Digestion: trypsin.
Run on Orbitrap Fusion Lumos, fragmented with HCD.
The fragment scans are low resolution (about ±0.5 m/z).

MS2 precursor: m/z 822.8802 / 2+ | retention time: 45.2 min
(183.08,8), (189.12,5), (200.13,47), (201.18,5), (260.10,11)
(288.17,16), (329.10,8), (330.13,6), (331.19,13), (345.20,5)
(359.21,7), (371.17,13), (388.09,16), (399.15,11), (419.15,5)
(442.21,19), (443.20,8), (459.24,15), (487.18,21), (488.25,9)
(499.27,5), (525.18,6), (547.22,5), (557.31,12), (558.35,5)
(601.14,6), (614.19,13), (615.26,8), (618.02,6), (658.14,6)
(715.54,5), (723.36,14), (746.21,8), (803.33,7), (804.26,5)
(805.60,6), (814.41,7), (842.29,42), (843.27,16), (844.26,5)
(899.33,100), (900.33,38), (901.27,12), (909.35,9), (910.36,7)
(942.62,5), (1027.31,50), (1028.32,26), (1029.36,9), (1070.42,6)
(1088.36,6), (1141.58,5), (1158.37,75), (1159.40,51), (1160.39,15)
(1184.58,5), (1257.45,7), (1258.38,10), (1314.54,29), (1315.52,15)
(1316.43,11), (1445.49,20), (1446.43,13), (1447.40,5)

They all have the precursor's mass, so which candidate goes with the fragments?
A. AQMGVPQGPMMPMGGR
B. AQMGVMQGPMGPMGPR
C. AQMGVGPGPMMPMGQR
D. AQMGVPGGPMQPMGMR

B. Ion types: b and y; matched: 10 for A, 21 for B, 10 for C and 10 for D.

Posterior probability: 99%
Peaks accounted for: {"183.08": "b_2-NH3", "200.13": "b_2", "329.10": "y_3", "331.19": "b_3", "371.17": "b_4-NH3", "388.09": "b_4", "442.21": "y_4-H2O", "459.24": "a_5", "487.18": "b_5", "488.25": "b_5 M+1", "557.31": "y_5", "558.35": "y_5 M+1", "601.14": "b_6-NH3", "614.19": "y_6", "723.36": "y_14++", "746.21": "b_7", "803.33": "b_8", "842.29": "y_8", "843.27": "y_8 M+1", "899.33": "y_9", "1027.31": "y_10", "1028.32": "y_10 M+1", "1070.42": "b_11-H2O", "1088.36": "b_11", "1158.37": "y_11", "1159.40": "y_11 M+1", "1257.45": "y_12", "1314.54": "y_13", "1315.52": "y_13 M+1", "1445.49": "y_14", "1446.43": "y_14 M+1"}